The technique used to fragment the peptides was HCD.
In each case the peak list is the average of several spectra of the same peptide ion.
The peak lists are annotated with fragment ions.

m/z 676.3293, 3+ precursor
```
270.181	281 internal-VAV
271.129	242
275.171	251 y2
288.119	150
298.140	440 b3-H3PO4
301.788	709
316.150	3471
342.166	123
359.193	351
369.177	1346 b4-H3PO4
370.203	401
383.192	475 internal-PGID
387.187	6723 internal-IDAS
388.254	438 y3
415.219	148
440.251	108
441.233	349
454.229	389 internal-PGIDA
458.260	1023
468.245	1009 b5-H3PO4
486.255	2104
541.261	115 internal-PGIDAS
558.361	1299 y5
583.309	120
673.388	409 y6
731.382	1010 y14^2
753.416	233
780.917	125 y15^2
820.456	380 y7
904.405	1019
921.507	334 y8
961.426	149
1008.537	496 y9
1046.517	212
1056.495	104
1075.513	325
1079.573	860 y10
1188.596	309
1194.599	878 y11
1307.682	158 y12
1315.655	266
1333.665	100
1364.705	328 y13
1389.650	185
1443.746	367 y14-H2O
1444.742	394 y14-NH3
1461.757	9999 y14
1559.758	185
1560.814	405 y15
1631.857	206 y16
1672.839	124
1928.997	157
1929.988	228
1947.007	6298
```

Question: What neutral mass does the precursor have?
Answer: A neutral mass of 2025.966 Da follows from (m/z − 1.00728) × 3.

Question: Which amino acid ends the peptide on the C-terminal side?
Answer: K = lysine.

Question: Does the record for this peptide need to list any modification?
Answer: Yes. Mods: phosphorylation on S1.

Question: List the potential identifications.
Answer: S[Phospho]EVAVPGIDASTFDGIIQK
Confidence: 99%